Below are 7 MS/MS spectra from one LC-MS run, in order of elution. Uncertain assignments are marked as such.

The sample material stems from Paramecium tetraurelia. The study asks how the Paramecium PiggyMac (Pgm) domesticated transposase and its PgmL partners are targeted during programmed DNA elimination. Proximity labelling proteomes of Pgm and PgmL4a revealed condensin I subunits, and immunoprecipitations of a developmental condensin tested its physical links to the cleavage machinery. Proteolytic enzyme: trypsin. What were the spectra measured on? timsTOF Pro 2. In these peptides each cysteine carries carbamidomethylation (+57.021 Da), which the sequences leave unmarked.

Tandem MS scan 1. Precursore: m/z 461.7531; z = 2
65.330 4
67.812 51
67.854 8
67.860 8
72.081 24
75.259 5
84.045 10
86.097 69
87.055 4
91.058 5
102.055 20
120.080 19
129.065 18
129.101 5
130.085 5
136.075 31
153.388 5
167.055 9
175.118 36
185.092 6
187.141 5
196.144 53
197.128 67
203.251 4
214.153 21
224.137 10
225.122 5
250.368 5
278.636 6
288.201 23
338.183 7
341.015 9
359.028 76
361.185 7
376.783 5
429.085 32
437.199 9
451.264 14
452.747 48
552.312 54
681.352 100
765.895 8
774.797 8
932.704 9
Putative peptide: QIETYLR
ID confidence: probable
Matched peaks:
m/z 84.045: Imm-E-H2O
m/z 86.097: Imm-L/I
m/z 102.055: Imm-E
m/z 136.075: Imm-Y
m/z 175.118: y(1)
m/z 214.153: a(2)
m/z 224.137: b(2)-H2O
m/z 225.122: b(2)-NH3
m/z 288.201: y(2)
m/z 451.264: y(3)
m/z 452.747: precursor-H2O++
m/z 552.312: y(4)
m/z 681.352: y(5)

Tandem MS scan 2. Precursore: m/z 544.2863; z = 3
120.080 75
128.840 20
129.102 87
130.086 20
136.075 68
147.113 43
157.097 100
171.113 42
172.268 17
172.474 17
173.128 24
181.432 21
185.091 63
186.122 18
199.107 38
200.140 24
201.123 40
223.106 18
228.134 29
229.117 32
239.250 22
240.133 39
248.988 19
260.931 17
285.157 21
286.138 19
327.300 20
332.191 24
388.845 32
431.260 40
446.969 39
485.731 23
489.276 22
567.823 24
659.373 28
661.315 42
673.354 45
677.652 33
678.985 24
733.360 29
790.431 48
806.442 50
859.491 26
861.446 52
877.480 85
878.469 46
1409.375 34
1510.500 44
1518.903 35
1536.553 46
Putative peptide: unassigned

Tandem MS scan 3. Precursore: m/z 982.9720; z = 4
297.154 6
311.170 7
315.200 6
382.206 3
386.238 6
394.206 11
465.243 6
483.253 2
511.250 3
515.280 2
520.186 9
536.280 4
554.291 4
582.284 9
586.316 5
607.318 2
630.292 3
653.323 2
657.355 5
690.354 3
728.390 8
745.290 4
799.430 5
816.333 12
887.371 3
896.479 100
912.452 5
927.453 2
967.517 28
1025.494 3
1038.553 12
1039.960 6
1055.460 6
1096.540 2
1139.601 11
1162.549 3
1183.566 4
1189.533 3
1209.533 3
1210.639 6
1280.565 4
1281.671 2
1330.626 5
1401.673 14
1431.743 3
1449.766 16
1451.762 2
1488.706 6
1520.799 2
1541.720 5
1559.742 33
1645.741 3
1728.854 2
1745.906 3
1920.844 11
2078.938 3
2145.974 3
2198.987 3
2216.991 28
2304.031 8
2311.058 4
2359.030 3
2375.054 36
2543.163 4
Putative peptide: unidentified

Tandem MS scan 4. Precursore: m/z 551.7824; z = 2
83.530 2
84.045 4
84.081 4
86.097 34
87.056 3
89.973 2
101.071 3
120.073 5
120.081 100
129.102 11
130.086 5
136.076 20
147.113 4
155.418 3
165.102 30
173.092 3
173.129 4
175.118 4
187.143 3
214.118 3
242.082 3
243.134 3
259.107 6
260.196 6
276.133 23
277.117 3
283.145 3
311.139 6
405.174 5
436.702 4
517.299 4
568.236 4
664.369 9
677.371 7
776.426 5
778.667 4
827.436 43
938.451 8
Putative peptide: FQYFEQLK
ID confidence: probable
Matched peaks:
m/z 84.045: Imm-E-H2O
m/z 84.081: Imm-K-NH3
m/z 86.097: Imm-L/I
m/z 101.071: Imm-Q
m/z 120.081: Imm-F
m/z 129.102: y(1)-H2O
m/z 130.086: y(1)-NH3
m/z 136.076: Imm-Y
m/z 147.113: y(1)
m/z 259.107: b(2)-NH3
m/z 260.196: y(2)
m/z 276.133: b(2)
m/z 277.117: internal FE
m/z 283.145: internal YF-CO
m/z 311.139: internal YF
m/z 405.174: internal FEQ
m/z 517.299: y(4)
m/z 664.369: y(5)
m/z 827.436: y(6)
m/z 938.451: b(7)-H2O

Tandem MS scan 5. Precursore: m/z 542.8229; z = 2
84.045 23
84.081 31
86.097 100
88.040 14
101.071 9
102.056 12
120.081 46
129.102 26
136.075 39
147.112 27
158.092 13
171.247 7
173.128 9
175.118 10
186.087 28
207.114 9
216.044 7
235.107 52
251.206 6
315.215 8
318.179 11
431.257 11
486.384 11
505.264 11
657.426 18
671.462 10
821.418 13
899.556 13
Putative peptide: NAELLLLGNK
ID confidence: probable
Matched peaks:
m/z 84.045: Imm-E-H2O
m/z 84.081: Imm-K-NH3
m/z 86.097: Imm-L/I
m/z 102.056: Imm-E
m/z 129.102: y(1)-H2O
m/z 147.112: y(1)
m/z 158.092: a(2)
m/z 186.087: b(2)
m/z 318.179: y(3)
m/z 431.257: y(4)
m/z 657.426: y(6)
m/z 899.556: y(8)

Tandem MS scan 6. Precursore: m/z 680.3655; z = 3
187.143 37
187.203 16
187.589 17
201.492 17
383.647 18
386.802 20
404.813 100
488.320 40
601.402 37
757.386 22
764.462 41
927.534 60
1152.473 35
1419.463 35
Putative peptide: DTKPNSVQELYYLSLLR
ID confidence: probable
Matched peaks:
m/z 488.320: y(4)
m/z 601.402: y(5)
m/z 764.462: y(6)
m/z 927.534: y(7)

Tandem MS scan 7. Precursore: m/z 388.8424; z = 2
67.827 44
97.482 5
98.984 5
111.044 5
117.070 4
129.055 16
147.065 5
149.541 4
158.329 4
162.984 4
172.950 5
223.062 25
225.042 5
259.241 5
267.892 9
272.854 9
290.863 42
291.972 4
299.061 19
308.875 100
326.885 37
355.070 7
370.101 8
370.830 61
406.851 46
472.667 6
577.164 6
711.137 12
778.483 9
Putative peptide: none found